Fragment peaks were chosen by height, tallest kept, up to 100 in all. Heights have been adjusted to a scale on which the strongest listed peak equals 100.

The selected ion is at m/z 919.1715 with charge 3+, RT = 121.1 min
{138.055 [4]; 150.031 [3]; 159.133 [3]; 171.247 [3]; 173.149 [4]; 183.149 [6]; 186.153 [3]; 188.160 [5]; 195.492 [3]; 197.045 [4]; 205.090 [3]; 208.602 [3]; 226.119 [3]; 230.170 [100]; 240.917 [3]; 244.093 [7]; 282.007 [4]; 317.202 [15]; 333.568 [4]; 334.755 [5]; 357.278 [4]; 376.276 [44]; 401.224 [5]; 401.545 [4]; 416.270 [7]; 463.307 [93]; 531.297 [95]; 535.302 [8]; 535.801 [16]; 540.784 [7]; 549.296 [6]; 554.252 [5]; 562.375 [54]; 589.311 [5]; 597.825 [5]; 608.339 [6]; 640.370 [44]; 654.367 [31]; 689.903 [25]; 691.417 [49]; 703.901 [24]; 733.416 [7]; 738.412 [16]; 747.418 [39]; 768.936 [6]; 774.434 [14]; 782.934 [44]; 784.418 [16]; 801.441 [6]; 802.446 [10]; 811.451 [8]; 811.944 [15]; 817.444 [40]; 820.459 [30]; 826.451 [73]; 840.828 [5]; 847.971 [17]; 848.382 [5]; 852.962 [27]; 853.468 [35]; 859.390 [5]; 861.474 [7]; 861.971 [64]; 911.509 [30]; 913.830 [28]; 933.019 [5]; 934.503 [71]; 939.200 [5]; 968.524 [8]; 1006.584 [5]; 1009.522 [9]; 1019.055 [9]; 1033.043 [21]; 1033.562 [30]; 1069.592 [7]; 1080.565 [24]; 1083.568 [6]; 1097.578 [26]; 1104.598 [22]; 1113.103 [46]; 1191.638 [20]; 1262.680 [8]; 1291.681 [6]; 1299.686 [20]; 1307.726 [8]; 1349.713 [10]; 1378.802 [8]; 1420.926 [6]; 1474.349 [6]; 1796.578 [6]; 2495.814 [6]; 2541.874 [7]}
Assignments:
  230.170 whole tag
  531.297 b3
  463.307 y2
  826.451 b14 2+
  934.503 y6
  861.971 b15 2+
  562.375 y3
  691.417 y4
  1113.103 y19 2+
  782.934 b13 2+
  376.276 y1
  817.444 b14-H2O 2+
  747.418 b12 2+
  853.468 b15-H2O 2+ isotope
  654.367 b10 2+
  911.509 b16 2+
  1033.562 y7
  820.459 y5
  852.962 b15-H2O 2+
  703.901 b11 2+
  1080.565 b8-NH3
  1033.043 b18 2+
  1191.638 y9
  784.418 b5-NH3
  738.412 b12-H2O 2+
  317.202 b1
  802.446 y5-H2O
  1349.713 y11
  1009.522 b7-NH3
  1307.726 b10
  968.524 b17 2+
  1262.680 y10
  416.270 b2
  540.784 b8-NH3 2+
  244.093 int(NE)
  549.296 b8 2+
  801.441 b5
  597.825 b9 2+
  401.224 b5 2+
  589.311 b9-NH3 2+
  226.119 int(PQ)
Suggested sequence: [TMT6plex]-SVDNRPQAPLVSASAVNEEVSK[TMT6plex] [confident, 99%]
Calculated monoisotopic mass: 2754.4918 Da; Intensity explained: 74%; Bonds covered: 18 of 21; Protein: Brefeldin A-inhibited guanine nucleotide-exchange protein 1 (ARFGEF1, Q9Y6D6); Residues: 1580-1601; Species: Homo sapiens; Neutral mass: 2754.493 Da; Order not fixed by the main ion series: N4-R5, P6-A8

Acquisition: The sample derives from Homo sapiens. The sample: material: lung tissue; clinical group: never-smoker lung adenocarcinoma without EGFR or ALK alteration; extract: tryptic peptides, high-pH reversed-phase fraction, global proteome; fraction: 6. The sample was digested using trypsin. Mass spectrometer Q Exactive, fragmentation HCD.